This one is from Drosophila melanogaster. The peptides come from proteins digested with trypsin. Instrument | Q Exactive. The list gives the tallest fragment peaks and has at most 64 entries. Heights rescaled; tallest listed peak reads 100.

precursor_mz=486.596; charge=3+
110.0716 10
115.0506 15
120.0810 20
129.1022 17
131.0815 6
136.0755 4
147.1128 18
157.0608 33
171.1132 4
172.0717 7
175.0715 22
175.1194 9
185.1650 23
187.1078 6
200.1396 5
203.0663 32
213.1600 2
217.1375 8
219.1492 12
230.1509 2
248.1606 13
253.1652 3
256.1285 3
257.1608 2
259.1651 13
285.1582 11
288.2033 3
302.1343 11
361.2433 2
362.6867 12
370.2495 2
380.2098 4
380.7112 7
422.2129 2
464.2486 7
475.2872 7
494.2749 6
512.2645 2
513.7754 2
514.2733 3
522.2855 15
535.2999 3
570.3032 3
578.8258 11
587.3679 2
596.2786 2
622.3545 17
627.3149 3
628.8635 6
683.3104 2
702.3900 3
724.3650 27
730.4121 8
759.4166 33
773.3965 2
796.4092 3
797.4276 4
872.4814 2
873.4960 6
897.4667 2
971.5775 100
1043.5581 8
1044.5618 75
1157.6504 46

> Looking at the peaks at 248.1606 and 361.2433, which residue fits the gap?
Difference 113.0827, in line with leucine or isoleucine (L/I) (residue mass 113.0841).

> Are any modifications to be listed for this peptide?
No.

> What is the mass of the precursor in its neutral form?
Evaluating 3 × (m/z − 1.00728) gives 1456.766 Da.

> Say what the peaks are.
110.0716 imm H; 120.0810 imm F; 129.1022 y1-H2O; 147.1128 y1; 175.0715 a2; 203.0663 b2; 230.1509 y2-H2O; 248.1606 y2; 302.1343 b3; 361.2433 y3; 380.2098 y6++; 422.2129 internal GNIH; 475.2872 y4; 512.2645 internal NIHF; 513.7754 y9-NH3++; 522.2855 y9++; 578.8258 y10++; 622.3545 y5; 759.4166 y6; 1043.5581 y9

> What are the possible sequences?
* SDVIGNIHFNLTK: 0.99